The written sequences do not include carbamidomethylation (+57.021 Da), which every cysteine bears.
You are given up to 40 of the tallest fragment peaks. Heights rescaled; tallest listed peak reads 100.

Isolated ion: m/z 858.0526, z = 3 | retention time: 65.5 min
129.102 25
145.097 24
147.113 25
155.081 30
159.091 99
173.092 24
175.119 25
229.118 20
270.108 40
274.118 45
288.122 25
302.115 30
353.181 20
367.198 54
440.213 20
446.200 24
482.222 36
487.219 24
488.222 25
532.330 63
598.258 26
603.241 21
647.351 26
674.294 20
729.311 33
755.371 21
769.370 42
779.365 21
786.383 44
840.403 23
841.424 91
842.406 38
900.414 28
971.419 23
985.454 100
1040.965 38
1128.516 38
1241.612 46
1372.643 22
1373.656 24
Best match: ATDWEPYAEHMLEVMSSIDGYK (99%)
Mods: none | Formula: C114H166N26O38S2 | Monoisotopic mass: 2571.1298 Da | Cleavages seen: 12 of 21 | Protein: tRNA (guanine-N(7)-)-methyltransferase (trmB, P0A8I6) | Species: Escherichia coli | Termini: one end was not made by the enzyme
Interpreted peaks: 129.102: y1-H2O; 145.097: a2; 147.113: y1; 155.081: b2-H2O; 159.091: W immonium; 173.092: b2; 229.118: int. EV; 270.108: b3-H2O; 274.118: int. DW-CO; 288.122: b3; 302.115: int. DW; 367.198: y3; 482.222: y4; 598.258: int. PYAEH; 603.241: b5; 755.371: y13 2+; 769.370: y7; 900.414: y8; 985.454: y17 2+; 1040.965: y18-H2O 2+; 1128.516: y10; 1241.612: y11; 1372.643: y12; 1373.656: y12 isotope

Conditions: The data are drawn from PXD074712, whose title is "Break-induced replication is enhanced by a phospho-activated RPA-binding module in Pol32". The study covers Escherichia coli and Saccharomyces cerevisiae. Recorded for this sample: material: recombinant Trx-Pol32 RBM (aa 248-264) fusion protein expressed in E. coli; treatment: in vitro kinase reaction with TAP-tagged Cdc5. Digestion of the proteins employed trypsin. Recorded with HCD fragmentation (instrument: Orbitrap Exploris 480).